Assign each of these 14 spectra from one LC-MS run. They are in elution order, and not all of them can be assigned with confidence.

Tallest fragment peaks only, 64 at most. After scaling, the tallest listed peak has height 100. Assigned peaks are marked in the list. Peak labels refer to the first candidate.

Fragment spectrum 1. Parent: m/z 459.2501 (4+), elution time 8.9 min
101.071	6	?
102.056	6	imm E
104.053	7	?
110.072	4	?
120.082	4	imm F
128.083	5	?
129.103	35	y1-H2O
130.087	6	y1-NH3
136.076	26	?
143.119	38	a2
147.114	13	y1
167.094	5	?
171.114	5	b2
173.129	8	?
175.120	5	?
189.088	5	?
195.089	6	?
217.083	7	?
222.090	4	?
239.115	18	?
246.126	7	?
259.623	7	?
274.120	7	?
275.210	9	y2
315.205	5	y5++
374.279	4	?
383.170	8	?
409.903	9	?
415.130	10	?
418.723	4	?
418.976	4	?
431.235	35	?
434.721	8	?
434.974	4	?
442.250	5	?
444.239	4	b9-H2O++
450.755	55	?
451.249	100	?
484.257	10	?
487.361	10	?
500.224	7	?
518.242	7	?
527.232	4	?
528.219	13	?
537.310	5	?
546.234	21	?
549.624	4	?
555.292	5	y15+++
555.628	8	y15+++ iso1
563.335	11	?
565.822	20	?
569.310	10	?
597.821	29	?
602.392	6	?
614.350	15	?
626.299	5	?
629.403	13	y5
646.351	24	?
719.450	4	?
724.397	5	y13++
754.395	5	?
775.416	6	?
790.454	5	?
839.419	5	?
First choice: GISEFKAATNGEPEKKK (0.90)
Mods: none
Molecular formula: C80H132N22O27
Precursor mass error: +4.4 ppm
Probable co-eluting peptide: THSGYPGGLKEM[Oxidation]PYKR/4 at m/z 459.98, with y1 175.120, b2 239.115, b4 383.170, b5 546.234, y4 563.335, y6 839.419

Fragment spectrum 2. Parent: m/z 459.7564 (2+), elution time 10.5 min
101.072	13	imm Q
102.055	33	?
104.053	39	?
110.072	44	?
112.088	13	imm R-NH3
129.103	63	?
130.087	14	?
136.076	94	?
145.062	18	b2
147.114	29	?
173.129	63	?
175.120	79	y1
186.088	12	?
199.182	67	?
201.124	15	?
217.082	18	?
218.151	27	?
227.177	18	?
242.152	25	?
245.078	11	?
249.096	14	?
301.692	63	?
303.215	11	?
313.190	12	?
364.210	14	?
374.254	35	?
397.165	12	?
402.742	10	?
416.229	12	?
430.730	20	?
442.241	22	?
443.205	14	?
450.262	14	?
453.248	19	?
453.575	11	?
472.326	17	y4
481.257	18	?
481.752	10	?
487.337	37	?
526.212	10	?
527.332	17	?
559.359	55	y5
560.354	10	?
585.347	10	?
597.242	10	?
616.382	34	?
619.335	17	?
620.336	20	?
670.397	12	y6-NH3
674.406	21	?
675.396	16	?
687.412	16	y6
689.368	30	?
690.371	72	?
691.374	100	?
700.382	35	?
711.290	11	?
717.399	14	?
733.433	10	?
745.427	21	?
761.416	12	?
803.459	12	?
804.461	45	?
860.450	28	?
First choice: SGSQSALLR (0.90)
Mods: none
Molecular formula: C37H67N13O14
Precursor mass error: +5.7 ppm
Probable co-eluting peptide: MQHEANYTDEELAKR/4 at m/z 459.47, with y2 303.215, y3 374.254, b3 397.165, y4 487.337, b4 526.212, y5 616.382, b6 711.290, y6 745.427, y7 860.450

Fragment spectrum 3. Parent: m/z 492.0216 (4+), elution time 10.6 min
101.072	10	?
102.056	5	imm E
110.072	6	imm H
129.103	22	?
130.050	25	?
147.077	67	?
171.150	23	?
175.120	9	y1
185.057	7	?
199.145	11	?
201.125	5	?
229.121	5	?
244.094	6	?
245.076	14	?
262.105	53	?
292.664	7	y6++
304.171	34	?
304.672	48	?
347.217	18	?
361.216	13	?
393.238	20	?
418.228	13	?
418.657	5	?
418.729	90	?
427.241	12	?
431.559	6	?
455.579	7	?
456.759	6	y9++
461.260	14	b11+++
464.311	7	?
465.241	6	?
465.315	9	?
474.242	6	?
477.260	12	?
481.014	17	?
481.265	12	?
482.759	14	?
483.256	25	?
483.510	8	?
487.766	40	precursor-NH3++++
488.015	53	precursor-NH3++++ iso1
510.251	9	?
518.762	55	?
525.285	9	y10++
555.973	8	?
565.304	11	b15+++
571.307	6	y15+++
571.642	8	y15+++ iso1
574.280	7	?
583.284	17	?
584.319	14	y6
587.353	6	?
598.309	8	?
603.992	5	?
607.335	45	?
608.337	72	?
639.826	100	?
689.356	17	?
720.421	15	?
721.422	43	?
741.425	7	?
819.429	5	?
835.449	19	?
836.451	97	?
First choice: PRYRELTHTARPSGAPR (0.90)
Mods: none
Molecular formula: C84H137N31O24
Precursor mass error: +6.1 ppm
Probable co-eluting peptide: RVHVDIDQ/2 at m/z 491.26, with y1 147.077, y2 262.105, b3 393.238, b5 607.335, b6 720.421, b7 835.449

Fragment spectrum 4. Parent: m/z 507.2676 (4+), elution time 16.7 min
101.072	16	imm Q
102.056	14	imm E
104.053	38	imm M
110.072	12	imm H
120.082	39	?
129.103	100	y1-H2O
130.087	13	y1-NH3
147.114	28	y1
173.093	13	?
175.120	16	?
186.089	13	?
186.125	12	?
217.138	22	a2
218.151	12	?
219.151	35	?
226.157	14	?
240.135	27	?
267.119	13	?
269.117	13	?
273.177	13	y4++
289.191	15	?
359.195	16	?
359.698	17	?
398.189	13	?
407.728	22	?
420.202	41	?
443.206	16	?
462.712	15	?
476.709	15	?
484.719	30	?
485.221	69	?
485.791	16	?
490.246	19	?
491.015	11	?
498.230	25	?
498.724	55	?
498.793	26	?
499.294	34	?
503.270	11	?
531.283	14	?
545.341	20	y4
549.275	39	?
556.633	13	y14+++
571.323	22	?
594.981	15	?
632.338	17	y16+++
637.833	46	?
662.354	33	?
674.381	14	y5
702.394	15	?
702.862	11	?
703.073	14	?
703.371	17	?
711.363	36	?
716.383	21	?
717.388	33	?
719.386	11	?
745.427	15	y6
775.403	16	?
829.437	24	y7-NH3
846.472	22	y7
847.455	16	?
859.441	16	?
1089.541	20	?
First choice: MLNHEEKAQVTAEIREK (0.90)
Mods: none
Molecular formula: C85H144N26O29S
Precursor mass error: +4.9 ppm
Probable co-eluting peptide: VFGKGNAGQIMEAAK/3 at m/z 507.61, with y2 218.151, y3 289.191, y5 549.275, y6 662.354, y11 1089.541

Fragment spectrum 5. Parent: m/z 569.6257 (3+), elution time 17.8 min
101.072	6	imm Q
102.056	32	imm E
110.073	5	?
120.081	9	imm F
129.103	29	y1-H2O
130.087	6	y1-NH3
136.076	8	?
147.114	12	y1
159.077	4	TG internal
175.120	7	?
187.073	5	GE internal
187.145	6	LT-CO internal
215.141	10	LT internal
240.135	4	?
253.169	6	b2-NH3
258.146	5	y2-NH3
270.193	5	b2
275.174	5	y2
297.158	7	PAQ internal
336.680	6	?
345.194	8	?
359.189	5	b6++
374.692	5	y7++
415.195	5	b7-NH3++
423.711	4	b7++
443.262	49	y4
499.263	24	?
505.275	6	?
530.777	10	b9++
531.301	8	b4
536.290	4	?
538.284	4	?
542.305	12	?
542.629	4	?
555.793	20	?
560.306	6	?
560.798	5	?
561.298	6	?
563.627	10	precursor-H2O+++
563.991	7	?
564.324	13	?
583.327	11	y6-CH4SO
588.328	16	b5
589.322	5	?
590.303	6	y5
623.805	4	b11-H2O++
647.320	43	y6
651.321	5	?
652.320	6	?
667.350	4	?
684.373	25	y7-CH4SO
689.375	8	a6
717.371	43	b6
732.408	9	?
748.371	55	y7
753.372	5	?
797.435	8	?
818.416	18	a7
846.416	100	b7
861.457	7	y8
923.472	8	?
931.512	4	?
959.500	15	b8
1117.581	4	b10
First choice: IRFNGEELTGM[Oxidation]PAQK (0.99)
Mods: oxidation on M11
Molecular formula: C73H119N21O24S
Precursor mass error: +5.6 ppm

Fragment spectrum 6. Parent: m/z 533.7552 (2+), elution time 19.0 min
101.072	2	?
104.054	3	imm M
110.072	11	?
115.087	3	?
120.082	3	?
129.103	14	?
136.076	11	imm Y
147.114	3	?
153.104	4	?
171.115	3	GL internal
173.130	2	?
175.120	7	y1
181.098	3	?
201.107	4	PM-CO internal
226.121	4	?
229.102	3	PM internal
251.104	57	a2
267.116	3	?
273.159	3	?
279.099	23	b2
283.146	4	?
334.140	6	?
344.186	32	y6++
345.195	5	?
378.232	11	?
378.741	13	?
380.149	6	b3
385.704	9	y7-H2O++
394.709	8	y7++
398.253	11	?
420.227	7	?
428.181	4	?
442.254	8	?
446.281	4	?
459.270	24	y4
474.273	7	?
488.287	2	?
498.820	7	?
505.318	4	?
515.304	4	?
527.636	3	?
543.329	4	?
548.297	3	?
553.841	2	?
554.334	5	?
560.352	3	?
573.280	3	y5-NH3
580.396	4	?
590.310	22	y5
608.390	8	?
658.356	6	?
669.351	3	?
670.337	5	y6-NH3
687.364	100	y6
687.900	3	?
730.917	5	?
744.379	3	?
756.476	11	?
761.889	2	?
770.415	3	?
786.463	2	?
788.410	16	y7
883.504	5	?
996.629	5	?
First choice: DYTPMGLNR (0.99)
Mods: none
Molecular formula: C45H71N13O15S
Precursor mass error: +4.2 ppm
Probable co-eluting peptide: QRLPLPQSDPDPKDSRPAL/4 at m/z 533.29, with b3 398.253, y5 543.329, b5 608.390, y6 658.356, y8 883.504

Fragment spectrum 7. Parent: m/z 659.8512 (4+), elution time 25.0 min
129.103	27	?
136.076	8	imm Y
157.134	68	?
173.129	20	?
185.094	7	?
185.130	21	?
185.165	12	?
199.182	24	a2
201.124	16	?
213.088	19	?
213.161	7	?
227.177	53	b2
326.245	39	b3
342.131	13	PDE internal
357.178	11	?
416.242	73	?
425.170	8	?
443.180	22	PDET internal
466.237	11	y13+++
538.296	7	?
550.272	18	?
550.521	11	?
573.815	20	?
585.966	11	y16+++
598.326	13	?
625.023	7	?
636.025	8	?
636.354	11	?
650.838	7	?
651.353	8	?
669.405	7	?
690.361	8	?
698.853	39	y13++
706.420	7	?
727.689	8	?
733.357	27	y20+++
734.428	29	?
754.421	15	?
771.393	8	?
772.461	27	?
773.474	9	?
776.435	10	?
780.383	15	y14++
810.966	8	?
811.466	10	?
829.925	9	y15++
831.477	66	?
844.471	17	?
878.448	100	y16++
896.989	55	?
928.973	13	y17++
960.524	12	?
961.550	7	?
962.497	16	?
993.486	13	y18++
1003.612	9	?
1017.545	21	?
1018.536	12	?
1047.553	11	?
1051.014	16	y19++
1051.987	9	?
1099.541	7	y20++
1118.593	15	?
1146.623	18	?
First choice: LLVLPDETPVYPGHGESTTIGRER (0.90)
Mods: none
Molecular formula: C116H186N32O38
Precursor mass error: +5.7 ppm
Probable co-eluting peptide: ALGDIKSFKGEPPVRYLS/3 at m/z 659.70, with b2 185.130, b4 357.178, y6 734.428, y7 831.477, y8 960.524, y9 1017.545, b11 1146.623

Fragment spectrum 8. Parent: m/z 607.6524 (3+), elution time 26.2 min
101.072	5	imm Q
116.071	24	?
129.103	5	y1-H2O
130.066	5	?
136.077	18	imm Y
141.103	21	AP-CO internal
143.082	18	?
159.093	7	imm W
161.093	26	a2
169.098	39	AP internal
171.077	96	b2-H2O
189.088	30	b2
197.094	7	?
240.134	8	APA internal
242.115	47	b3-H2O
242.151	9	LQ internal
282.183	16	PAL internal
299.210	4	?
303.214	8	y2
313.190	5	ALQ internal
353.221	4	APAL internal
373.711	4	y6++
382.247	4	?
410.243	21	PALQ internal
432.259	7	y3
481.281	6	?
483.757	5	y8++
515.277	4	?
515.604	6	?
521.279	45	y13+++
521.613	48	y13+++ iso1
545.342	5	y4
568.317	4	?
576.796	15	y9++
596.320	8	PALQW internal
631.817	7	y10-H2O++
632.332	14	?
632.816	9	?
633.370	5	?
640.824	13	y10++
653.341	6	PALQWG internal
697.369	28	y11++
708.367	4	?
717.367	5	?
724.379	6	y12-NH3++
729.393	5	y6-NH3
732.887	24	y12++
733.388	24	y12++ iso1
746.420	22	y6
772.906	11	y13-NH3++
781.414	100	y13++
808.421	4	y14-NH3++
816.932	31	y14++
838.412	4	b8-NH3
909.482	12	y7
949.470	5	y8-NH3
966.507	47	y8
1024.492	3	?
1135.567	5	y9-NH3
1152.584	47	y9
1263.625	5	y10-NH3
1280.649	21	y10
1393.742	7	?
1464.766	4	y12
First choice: STAPALQWGYNSLERK (0.99)
Mods: none
Molecular formula: C81H125N23O25
Precursor mass error: +7.5 ppm

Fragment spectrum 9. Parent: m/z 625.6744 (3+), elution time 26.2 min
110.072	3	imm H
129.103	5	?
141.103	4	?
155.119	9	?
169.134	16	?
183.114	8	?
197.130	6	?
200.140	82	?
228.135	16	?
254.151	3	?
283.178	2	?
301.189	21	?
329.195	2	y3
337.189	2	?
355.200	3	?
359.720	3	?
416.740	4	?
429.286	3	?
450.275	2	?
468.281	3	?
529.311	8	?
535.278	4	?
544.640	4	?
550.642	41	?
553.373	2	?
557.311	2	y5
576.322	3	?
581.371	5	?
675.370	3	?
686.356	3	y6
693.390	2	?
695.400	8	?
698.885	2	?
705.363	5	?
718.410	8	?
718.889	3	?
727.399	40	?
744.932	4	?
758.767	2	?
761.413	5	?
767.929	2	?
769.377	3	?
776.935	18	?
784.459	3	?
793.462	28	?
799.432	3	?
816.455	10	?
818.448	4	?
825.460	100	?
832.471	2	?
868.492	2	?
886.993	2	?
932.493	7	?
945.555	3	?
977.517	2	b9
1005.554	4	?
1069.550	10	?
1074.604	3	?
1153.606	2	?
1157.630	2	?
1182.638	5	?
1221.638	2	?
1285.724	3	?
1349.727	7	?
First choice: AIHALVEDQVLEVEPGR (0.90)
Mods: none
Molecular formula: C82H135N23O27
Precursor mass error: +6.2 ppm
Probable co-eluting peptide: NIPVGTLLHNIEM[Oxidation]KPGK/3 at m/z 626.35, with b2 228.135, y3 301.189, y4 429.286, y5 576.322, y7 818.448, y8 932.493, y10 1182.638

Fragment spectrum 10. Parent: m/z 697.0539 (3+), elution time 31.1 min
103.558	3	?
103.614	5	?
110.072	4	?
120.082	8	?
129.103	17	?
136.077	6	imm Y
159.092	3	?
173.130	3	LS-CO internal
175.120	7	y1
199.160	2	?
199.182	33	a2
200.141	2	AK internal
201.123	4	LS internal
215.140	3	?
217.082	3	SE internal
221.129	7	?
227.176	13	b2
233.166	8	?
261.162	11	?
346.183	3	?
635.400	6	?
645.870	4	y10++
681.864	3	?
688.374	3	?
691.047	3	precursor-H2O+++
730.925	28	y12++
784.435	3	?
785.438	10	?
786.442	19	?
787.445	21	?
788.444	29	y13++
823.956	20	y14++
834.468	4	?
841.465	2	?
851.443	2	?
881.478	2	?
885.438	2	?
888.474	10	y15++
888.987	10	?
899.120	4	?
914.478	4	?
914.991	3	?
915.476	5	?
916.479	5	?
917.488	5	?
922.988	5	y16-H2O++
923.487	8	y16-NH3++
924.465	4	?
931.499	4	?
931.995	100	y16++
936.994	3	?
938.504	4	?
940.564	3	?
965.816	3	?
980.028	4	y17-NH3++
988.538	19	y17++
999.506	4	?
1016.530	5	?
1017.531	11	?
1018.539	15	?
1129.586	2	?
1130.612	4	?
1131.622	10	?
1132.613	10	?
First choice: ILSEADGLVAKIEQQYRR (0.90)
Mods: none
Molecular formula: C91H153N27O29
Precursor mass error: +3.4 ppm

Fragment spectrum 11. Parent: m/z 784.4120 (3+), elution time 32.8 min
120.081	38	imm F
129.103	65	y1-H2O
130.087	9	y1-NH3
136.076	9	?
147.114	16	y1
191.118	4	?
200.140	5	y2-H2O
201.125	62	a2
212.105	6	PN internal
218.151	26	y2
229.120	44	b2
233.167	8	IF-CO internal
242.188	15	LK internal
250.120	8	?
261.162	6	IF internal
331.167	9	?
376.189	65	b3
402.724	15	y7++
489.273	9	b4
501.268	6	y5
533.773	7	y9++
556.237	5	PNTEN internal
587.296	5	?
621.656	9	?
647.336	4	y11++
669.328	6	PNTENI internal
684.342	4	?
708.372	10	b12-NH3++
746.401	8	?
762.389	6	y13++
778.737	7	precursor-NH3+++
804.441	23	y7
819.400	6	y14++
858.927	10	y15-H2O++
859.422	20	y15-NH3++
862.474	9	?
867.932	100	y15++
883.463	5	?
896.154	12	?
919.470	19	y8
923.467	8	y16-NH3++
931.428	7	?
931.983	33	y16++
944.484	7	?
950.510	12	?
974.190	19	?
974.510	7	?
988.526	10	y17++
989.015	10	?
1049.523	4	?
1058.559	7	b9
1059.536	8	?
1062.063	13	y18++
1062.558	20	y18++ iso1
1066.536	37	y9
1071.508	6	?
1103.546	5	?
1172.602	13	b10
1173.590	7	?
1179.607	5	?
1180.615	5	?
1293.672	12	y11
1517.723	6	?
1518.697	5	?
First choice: DIFLKPNTENIFDFRGPEAK (0.99)
Mods: none
Molecular formula: C108H163N27O32
Precursor mass error: +7.8 ppm

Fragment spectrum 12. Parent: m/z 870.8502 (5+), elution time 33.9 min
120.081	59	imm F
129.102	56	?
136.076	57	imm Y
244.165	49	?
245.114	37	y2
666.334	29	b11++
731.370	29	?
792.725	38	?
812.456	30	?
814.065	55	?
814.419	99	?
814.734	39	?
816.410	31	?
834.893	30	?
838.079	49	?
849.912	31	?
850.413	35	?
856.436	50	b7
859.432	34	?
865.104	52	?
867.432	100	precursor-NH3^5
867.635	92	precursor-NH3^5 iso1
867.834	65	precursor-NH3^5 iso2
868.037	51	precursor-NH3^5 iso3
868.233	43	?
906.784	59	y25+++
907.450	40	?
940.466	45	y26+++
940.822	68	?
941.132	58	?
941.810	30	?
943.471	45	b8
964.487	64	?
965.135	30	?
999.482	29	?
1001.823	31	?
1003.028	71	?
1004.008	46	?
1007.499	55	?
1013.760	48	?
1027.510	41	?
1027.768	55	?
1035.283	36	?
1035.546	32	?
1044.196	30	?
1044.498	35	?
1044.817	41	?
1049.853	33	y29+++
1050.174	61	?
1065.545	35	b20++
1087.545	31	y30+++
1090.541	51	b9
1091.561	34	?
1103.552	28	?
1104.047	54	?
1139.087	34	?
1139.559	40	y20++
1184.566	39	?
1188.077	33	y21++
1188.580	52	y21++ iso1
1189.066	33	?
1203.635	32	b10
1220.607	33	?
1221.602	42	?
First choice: RLTEDLQSFLQEATGSAKPGYVTIPIRDREPQAENHGPE (0.90)
Mods: none
Molecular formula: C188H297N55O64
Precursor mass error: +10.8 ppm

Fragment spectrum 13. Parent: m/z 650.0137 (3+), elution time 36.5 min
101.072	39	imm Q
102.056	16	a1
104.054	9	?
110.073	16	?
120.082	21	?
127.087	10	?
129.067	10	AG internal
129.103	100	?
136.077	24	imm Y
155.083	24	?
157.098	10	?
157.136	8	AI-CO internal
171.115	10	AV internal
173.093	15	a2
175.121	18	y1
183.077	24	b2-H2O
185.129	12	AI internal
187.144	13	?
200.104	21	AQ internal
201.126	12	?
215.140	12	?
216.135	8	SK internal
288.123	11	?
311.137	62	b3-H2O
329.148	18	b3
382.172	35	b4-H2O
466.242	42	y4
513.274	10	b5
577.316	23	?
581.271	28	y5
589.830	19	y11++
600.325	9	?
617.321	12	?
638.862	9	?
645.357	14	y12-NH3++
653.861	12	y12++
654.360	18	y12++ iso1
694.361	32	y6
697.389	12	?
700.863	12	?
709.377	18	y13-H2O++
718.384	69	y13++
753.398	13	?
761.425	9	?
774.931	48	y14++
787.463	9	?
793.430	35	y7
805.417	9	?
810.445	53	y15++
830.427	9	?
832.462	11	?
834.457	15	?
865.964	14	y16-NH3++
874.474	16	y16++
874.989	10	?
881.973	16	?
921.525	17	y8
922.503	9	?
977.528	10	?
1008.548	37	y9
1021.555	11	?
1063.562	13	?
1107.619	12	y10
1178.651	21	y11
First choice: EAQAIEQAVSKVLDAGYR (0.99)
Mods: none
Molecular formula: C84H138N24O29
Precursor mass error: +6.7 ppm

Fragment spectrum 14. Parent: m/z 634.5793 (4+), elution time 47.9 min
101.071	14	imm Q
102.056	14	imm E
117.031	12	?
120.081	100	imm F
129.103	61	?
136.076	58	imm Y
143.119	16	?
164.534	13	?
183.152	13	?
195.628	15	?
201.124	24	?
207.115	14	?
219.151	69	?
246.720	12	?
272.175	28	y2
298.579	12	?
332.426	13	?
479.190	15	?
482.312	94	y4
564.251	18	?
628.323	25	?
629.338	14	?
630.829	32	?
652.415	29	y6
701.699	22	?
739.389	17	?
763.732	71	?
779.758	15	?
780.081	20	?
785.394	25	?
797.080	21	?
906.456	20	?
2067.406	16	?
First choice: MKMFEYMGKELFGQYGLPIPR (0.60)

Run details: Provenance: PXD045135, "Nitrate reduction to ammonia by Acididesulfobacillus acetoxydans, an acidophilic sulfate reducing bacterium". The biological source of the sample is Acididesulfobacillus acetoxydans. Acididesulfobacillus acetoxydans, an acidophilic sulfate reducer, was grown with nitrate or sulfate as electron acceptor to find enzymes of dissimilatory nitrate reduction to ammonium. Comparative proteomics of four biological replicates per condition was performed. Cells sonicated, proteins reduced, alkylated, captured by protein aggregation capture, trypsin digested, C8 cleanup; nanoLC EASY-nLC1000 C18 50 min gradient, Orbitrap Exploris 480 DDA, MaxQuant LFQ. Sample conditions: strain: DSM 29876; material: cells; medium: anoxic basal medium with glycerol and yeast extract; time: mid-exponential phase; treatment: sulfate as electron acceptor (20 mM sulfate). The peptides result from digestion with trypsin. The spectra come from Orbitrap Exploris 480, and fragmentation was by HCD.